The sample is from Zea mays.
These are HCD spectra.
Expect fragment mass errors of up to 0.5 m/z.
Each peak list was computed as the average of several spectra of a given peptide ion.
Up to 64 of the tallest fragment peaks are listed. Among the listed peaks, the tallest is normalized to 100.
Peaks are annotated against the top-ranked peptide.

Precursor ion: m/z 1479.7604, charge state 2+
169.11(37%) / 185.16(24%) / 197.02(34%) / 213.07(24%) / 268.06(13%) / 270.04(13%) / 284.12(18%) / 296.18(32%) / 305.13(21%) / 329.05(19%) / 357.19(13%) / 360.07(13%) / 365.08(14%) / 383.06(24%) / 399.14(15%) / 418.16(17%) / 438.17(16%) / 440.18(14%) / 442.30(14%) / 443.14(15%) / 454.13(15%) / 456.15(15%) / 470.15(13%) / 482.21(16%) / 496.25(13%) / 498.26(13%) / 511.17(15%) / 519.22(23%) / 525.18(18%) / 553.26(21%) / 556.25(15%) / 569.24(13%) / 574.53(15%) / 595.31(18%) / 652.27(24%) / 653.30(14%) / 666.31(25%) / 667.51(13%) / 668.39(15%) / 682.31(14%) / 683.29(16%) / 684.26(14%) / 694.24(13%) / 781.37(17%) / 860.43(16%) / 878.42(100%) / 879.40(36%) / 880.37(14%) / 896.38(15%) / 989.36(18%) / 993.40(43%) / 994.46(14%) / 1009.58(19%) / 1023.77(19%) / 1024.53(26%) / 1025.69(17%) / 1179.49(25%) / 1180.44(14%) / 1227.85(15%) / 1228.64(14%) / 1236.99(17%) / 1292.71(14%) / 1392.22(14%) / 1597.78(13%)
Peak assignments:
878.42: y8
993.40: y9
879.40: y8+i
666.31: y6
1179.49: y10
213.07: b2
185.16: a2
519.22: y5
305.13: y3
595.31: b6
418.16: y4
781.37: y7 or b8
860.43: y8-H2O
399.14: b4
994.46: y9+i
1292.71: y11
1180.44: y10+i
694.24: b7
270.04: b3
496.25: b5
Candidates, best first: {"VIGEPVVSGLVLDDSWLWDPDFTIASK": 0.99}
Monoisotopic mass: 2957.5062 Da